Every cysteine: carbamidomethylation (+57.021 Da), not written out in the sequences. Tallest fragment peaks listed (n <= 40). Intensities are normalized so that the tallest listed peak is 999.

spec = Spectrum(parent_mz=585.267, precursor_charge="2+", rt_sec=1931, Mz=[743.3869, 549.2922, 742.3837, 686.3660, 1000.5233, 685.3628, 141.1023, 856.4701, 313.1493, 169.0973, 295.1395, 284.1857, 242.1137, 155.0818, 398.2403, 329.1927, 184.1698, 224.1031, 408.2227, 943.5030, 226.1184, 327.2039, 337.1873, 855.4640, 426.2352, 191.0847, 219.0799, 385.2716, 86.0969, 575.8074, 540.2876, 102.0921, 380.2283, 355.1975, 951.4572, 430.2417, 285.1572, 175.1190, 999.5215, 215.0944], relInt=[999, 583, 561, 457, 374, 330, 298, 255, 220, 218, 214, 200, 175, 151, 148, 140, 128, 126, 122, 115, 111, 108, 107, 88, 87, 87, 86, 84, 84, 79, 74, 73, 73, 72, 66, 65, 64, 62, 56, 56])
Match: M(ox)ASLETSMQR
P(correct): 0.60
Other possibilities: another sequence or form - 0.40
Assignments: y1 = 175.1190, y8 = 951.4572, b2 = 219.0799, b2-64 = 155.0818, b3-64 = 242.1137, b4-64 = 355.1975, a2 = 191.0847, Imm-L/I = 86.0969
Likely interfering peptide: APGSIGPGTTPGR, 2+, precursor 584.31. Ions: b2 = 169.0973, b3 = 226.1184, b4 = 313.1493, y3 = 329.1927, b5 = 426.2352, y4 = 430.2417, y7 = 685.3628, y8 = 742.3837, y9 = 855.4640, y11 = 999.5215

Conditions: The sample comes from Ectocarpus siliculosus. Sample conditions: strain: Ec32; material: histones from isolated nuclei; extract: acid-extracted histones, SDS-PAGE gel band, protease digest. The digesting enzyme was trypsin. Recorded with HCD fragmentation (instrument: Q Exactive HF-X).